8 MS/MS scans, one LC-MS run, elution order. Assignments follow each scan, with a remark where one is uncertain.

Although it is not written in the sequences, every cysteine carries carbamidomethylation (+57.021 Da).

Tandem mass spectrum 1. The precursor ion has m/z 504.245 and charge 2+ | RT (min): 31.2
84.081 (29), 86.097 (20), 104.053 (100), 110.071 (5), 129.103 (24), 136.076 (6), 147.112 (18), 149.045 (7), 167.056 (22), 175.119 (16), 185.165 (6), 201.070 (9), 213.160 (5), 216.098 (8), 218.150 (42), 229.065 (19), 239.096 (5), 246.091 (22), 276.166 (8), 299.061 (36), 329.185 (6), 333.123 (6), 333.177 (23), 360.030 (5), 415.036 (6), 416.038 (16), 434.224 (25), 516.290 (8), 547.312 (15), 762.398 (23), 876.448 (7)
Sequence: MNSQITN[Deamidated]AK
Confidence: 99%
Also possible: none found
Elemental formula: C40H70N12O16S; Observed mass: 1006.475 Da
Peak assignments:
84.081 29 immonium K-NH3
86.097 20 immonium L/I
104.053 100 immonium M
110.071 5 n/a
129.103 24 y1-H2O
136.076 6 n/a
147.112 18 y1
149.045 7 n/a
167.056 22 n/a
175.119 16 n/a
185.165 6 n/a
201.070 9 n/a
213.160 5 n/a
216.098 8 internal SQ
218.150 42 y2
229.065 19 b2-NH3
239.096 5 n/a
246.091 22 b2
276.166 8 n/a
299.061 36 n/a
329.185 6 y6-H2O^2
333.123 6 b3
333.177 23 y3
360.030 5 n/a
415.036 6 n/a
416.038 16 n/a
434.224 25 y4
516.290 8 n/a
547.312 15 y5
762.398 23 y7
876.448 7 y8

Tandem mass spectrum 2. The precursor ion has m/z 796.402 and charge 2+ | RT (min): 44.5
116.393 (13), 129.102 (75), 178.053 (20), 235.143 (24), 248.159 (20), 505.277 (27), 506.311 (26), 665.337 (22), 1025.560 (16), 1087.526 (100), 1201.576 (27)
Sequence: VYKNPNN[Deamidated]GEVVETK
Confidence: 70%
Also possible: VYKNPN[Deamidated]NGEVVETK (prob. 15%)
The doubt is over which residue is modified.
Observed mass: 1590.789 Da
Peak assignments (top candidate):
116.393 13 n/a
129.102 75 y1-H2O
178.053 20 n/a
235.143 24 a2
248.159 20 y2
505.277 27 b4
506.311 26 n/a
665.337 22 y12^2
1025.560 16 n/a
1087.526 100 y10
1201.576 27 y11

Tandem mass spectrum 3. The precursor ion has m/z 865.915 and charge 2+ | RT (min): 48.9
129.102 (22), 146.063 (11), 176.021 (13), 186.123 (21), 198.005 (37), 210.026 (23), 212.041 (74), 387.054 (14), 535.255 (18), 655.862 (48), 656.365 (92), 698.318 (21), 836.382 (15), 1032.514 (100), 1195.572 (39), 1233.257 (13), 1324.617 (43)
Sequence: GYGKEYPVASNGTSSGR as its M+1 isotope
Confidence: 90%
Also possible: none found
Elemental formula: C73H112N22O27; Observed mass: 1729.815 Da (M+1 peak)
Peak assignments:
129.102 22 n/a
146.063 11 n/a
176.021 13 n/a
186.123 21 n/a
198.005 37 n/a
210.026 23 n/a
212.041 74 n/a
387.054 14 n/a
535.255 18 b5
655.862 48 n/a
656.365 92 n/a
698.318 21 b6
836.382 15 y9
1032.514 100 y11
1195.572 39 y12
1233.257 13 n/a
1324.617 43 b13

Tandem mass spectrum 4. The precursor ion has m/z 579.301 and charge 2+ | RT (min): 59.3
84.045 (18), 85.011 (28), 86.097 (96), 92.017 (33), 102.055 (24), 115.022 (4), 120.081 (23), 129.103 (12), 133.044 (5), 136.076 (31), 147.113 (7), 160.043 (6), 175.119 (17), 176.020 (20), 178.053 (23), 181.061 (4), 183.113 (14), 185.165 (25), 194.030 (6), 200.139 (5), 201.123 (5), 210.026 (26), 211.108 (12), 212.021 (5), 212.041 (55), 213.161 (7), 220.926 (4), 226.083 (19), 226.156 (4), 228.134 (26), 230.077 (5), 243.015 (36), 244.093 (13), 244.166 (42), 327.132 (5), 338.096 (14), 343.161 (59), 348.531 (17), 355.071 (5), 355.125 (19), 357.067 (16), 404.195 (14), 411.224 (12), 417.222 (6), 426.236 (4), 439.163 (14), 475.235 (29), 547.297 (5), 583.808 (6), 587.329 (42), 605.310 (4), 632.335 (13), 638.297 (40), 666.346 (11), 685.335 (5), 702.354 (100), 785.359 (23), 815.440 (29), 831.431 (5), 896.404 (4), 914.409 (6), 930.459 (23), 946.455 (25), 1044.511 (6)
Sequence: LNDLN[Deamidated]GLNQR
Confidence: 99%
Also possible: none found
Elemental formula: C47H80N16O18; Observed mass: 1156.587 Da
Peak assignments:
84.045 18 immonium Q-NH3
85.011 28 n/a
86.097 96 immonium L/I
92.017 33 n/a
102.055 24 n/a
115.022 4 n/a
120.081 23 n/a
129.103 12 n/a
133.044 5 n/a
136.076 31 n/a
147.113 7 n/a
160.043 6 n/a
175.119 17 y1
176.020 20 n/a
178.053 23 n/a
181.061 4 n/a
183.113 14 n/a
185.165 25 n/a
194.030 6 n/a
200.139 5 a2
201.123 5 n/a
210.026 26 n/a
211.108 12 b2-NH3
212.021 5 n/a
212.041 55 n/a
213.161 7 n/a
220.926 4 n/a
226.083 19 n/a
226.156 4 n/a
228.134 26 b2
230.077 5 n/a
243.015 36 n/a
244.093 13 n/a
244.166 42 n/a
327.132 5 n/a
338.096 14 n/a
343.161 59 b3
348.531 17 n/a
355.071 5 n/a
355.125 19 n/a
357.067 16 n/a
404.195 14 n/a
411.224 12 n/a
417.222 6 y3
426.236 4 n/a
439.163 14 n/a
475.235 29 n/a
547.297 5 n/a
583.808 6 n/a
587.329 42 y5
605.310 4 n/a
632.335 13 n/a
638.297 40 n/a
666.346 11 n/a
685.335 5 y6-NH3
702.354 100 y6
785.359 23 n/a
815.440 29 y7
831.431 5 n/a
896.404 4 n/a
914.409 6 n/a
930.459 23 y8
946.455 25 n/a
1044.511 6 y9

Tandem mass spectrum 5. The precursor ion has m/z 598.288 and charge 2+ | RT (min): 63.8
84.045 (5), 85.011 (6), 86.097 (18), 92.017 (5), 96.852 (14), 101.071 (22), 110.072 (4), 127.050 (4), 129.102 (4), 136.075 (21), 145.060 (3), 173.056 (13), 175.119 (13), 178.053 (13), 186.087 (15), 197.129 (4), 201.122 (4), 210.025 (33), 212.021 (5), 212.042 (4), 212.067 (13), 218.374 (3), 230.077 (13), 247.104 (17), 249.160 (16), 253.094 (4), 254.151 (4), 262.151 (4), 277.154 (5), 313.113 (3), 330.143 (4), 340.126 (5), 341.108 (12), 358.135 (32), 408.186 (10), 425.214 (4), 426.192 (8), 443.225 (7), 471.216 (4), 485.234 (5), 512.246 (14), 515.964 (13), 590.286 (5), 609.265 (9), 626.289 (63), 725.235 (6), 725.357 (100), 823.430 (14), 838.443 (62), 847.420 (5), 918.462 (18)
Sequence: N[Deamidated]GGQIVNSYSR
Confidence: 98%
Also possible: none found
Elemental formula: C49H78N16O19; Observed mass: 1194.561 Da
Peak assignments:
84.045 5 immonium Q-NH3
85.011 6 n/a
86.097 18 immonium L/I
92.017 5 n/a
96.852 14 n/a
101.071 22 immonium Q
110.072 4 n/a
127.050 4 n/a
129.102 4 n/a
136.075 21 immonium Y
145.060 3 a2
173.056 13 b2
175.119 13 y1
178.053 13 n/a
186.087 15 internal GQ
197.129 4 n/a
201.122 4 n/a
210.025 33 n/a
212.021 5 n/a
212.042 4 n/a
212.067 13 b3-H2O
218.374 3 n/a
230.077 13 b3
247.104 17 n/a
249.160 16 n/a
253.094 4 n/a
254.151 4 n/a
262.151 4 y2
277.154 5 n/a
313.113 3 n/a
330.143 4 a4
340.126 5 b4-H2O
341.108 12 b4-NH3
358.135 32 b4
408.186 10 y3-NH3
425.214 4 y3
426.192 8 n/a
443.225 7 a5
471.216 4 b5
485.234 5 n/a
512.246 14 y4
515.964 13 n/a
590.286 5 n/a
609.265 9 y5-NH3
626.289 63 y5
725.235 6 n/a
725.357 100 y6
823.430 14 n/a
838.443 62 y7
847.420 5 n/a
918.462 18 n/a

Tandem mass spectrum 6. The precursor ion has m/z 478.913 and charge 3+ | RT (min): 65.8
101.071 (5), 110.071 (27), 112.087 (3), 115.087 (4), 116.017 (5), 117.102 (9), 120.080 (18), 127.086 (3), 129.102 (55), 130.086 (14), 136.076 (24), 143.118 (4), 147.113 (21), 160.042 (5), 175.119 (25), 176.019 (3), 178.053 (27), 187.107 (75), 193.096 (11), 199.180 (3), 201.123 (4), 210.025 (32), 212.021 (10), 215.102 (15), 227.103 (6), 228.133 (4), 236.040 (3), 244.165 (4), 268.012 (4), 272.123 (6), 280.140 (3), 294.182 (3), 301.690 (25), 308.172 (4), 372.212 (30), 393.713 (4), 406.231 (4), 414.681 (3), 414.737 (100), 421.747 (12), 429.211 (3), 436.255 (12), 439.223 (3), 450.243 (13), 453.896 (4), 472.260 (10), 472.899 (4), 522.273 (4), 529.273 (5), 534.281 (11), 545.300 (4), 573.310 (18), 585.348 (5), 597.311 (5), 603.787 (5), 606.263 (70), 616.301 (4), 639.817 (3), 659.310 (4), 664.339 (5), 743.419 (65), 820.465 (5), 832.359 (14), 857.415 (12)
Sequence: GYRNDPELSARR as its M+1 isotope
Confidence: 75%
Also possible: none found
Observed mass: 1433.717 Da (M+1 peak)
Peak assignments:
101.071 5 n/a
110.071 27 n/a
112.087 3 immonium R-NH3
115.087 4 n/a
116.017 5 n/a
117.102 9 n/a
120.080 18 n/a
127.086 3 n/a
129.102 55 n/a
130.086 14 n/a
136.076 24 immonium Y
143.118 4 n/a
147.113 21 n/a
160.042 5 n/a
175.119 25 y1
176.019 3 n/a
178.053 27 n/a
187.107 75 n/a
193.096 11 a2
199.180 3 n/a
201.123 4 n/a
210.025 32 n/a
212.021 10 n/a
215.102 15 n/a
227.103 6 n/a
228.133 4 n/a
236.040 3 n/a
244.165 4 n/a
268.012 4 n/a
272.123 6 n/a
280.140 3 n/a
294.182 3 n/a
301.690 25 y5^2
308.172 4 n/a
372.212 30 n/a
393.713 4 n/a
406.231 4 n/a
414.681 3 n/a
414.737 100 y7^2
421.747 12 n/a
429.211 3 n/a
436.255 12 n/a
439.223 3 n/a
450.243 13 n/a
453.896 4 n/a
472.260 10 n/a
472.899 4 prec-NH3^3
522.273 4 n/a
529.273 5 y9^2
534.281 11 n/a
545.300 4 n/a
573.310 18 n/a
585.348 5 y5-NH3
597.311 5 n/a
603.787 5 n/a
606.263 70 b5
616.301 4 n/a
639.817 3 n/a
659.310 4 n/a
664.339 5 n/a
743.419 65 n/a
820.465 5 n/a
832.359 14 b7
857.415 12 n/a

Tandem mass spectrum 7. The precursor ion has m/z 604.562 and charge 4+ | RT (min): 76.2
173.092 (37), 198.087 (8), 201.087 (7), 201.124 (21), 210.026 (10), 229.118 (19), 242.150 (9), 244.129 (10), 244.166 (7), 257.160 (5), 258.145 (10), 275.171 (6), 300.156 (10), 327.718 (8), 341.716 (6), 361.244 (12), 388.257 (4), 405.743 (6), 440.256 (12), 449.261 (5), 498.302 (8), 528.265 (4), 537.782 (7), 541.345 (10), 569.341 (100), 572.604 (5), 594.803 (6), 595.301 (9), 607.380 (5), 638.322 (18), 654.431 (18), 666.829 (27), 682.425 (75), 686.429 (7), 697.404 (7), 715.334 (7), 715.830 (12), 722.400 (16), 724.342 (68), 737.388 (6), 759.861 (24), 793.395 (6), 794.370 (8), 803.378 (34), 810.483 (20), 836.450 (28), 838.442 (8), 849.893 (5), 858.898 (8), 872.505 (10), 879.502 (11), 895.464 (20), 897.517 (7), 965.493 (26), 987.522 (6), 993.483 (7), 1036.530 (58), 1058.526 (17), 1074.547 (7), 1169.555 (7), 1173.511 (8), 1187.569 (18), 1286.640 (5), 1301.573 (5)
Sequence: IRDLALQSAN[Deamidated]GSNSDADRAALQK
Confidence: 99%
Also possible: none found
Elemental formula: C98H167N33O38; Observed mass: 2414.219 Da
Peak assignments:
173.092 37 n/a
198.087 8 n/a
201.087 7 n/a
201.124 21 internal DL-CO
210.026 10 n/a
229.118 19 internal DL
242.150 9 internal LQ
244.129 10 n/a
244.166 7 n/a
257.160 5 y2-H2O
258.145 10 y2-NH3
275.171 6 y2
300.156 10 internal DLA
327.718 8 n/a
341.716 6 b6^2
361.244 12 n/a
388.257 4 y3
405.743 6 b7^2
440.256 12 b8-H2O^2
449.261 5 b8^2
498.302 8 b4
528.265 4 n/a
537.782 7 y10^2
541.345 10 a5
569.341 100 b5
572.604 5 n/a
594.803 6 y11^2
595.301 9 n/a
607.380 5 n/a
638.322 18 y12^2
654.431 18 a6
666.829 27 y13^2
682.425 75 b6
686.429 7 y6
697.404 7 n/a
715.334 7 y14-H2O^2
715.830 12 y14-NH3^2
722.400 16 n/a
724.342 68 y14^2
737.388 6 n/a
759.861 24 y15^2
793.395 6 n/a
794.370 8 y16-H2O^2
803.378 34 y16^2
810.483 20 b7
836.450 28 n/a
838.442 8 n/a
849.893 5 n/a
858.898 8 y17-NH3^2
872.505 10 y8
879.502 11 b8-H2O
895.464 20 n/a
897.517 7 b8
965.493 26 n/a
987.522 6 y9
993.483 7 n/a
1036.530 58 n/a
1058.526 17 n/a
1074.547 7 y10
1169.555 7 n/a
1173.511 8 n/a
1187.569 18 n/a
1286.640 5 n/a
1301.573 5 n/a

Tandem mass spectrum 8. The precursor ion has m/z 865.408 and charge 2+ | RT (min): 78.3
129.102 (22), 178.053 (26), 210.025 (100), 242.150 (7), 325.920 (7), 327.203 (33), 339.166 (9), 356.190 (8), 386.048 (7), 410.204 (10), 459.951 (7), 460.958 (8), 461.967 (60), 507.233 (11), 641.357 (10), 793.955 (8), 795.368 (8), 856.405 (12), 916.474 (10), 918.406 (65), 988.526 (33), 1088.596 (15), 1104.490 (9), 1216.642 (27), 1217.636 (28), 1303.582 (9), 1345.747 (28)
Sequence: QQVAAQWPQAN[Deamidated]GSMGR
Confidence: 90%
Also possible: none found
Elemental formula: C72H112N24O24S; Observed mass: 1728.801 Da
Peak assignments:
129.102 22 n/a
178.053 26 n/a
210.025 100 n/a
242.150 7 internal VAA
325.920 7 n/a
327.203 33 n/a
339.166 9 b3-NH3
356.190 8 b3
386.048 7 n/a
410.204 10 b4-NH3
459.951 7 n/a
460.958 8 n/a
461.967 60 n/a
507.233 11 y5
641.357 10 n/a
793.955 8 n/a
795.368 8 b7-NH3
856.405 12 prec-H2O^2
916.474 10 n/a
918.406 65 y9
988.526 33 n/a
1088.596 15 n/a
1104.490 9 y10
1216.642 27 n/a
1217.636 28 n/a
1303.582 9 y12
1345.747 28 n/a

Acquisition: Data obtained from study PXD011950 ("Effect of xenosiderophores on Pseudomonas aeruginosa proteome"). The biological material was derived from Pseudomonas aeruginosa PAO1. The study asks how Pseudomonas aeruginosa changes its proteome when it senses siderophores made by other microbes (xenosiderophores). PAO1 was grown under iron starvation with or without different xenosiderophores, and cell lysates were analysed by shotgun proteomics in biological triplicates. Experimental condition: strain: PAO1; material: cell lysate; medium: iron-starvation medium. Proteins were cut into peptides with trypsin. Spectra were acquired on Q Exactive.